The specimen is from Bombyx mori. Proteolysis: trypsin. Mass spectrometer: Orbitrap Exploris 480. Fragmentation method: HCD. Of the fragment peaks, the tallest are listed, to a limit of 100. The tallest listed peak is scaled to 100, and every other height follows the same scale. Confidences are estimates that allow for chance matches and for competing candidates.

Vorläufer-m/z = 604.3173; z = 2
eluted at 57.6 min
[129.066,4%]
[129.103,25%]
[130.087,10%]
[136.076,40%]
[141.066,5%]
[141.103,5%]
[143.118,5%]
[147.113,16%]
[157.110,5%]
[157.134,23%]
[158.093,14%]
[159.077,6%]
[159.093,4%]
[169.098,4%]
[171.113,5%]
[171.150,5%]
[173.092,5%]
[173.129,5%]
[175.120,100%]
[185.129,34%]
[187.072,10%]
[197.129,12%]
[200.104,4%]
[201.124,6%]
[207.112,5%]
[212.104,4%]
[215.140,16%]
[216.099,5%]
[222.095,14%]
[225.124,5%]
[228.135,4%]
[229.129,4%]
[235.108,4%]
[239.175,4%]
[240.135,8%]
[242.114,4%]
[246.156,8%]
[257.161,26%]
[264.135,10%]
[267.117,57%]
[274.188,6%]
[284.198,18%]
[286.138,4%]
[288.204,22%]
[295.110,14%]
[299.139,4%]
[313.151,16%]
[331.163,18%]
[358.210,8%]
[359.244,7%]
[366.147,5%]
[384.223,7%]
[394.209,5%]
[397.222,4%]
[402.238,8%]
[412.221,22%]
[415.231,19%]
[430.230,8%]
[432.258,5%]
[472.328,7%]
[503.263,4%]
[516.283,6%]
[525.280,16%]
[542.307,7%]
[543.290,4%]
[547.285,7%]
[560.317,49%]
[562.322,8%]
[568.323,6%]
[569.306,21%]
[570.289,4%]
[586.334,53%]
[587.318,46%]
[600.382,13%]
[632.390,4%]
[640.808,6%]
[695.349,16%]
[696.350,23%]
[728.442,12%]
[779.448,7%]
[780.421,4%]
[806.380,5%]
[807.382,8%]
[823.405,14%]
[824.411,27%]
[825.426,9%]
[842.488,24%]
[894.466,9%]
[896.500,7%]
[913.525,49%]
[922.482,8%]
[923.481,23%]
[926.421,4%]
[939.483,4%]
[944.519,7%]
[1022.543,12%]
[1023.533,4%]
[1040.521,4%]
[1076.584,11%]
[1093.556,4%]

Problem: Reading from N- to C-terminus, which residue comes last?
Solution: R = arginine.

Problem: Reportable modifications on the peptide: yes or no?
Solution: No modifications to list.

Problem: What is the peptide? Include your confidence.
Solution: MYANQQLLAR (confidence 99%)

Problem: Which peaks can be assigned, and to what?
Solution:
136.076  imm. Y
157.110  y1-H2O+
158.093  y1-NH3+
175.120  y1+
229.129  y2-NH3+
246.156  y2+
267.117  a2+
295.110  b2+
359.244  y3+
366.147  b3+
472.328  y4+
600.382  y5+
728.442  y6+
842.488  y7+
896.500  y8-NH3+
913.525  y8+
1076.584  y9+

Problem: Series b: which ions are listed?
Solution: b2 and b3.

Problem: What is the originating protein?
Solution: Sex-specific storage-protein 1 (SP1, P09179), residues 269 to 278; number of other genes with the same peptide: 1.

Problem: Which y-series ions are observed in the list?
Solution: y1, y2, y3, y4, y5, y6, y7, y8 and y9.

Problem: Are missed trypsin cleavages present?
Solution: No missed cleavages.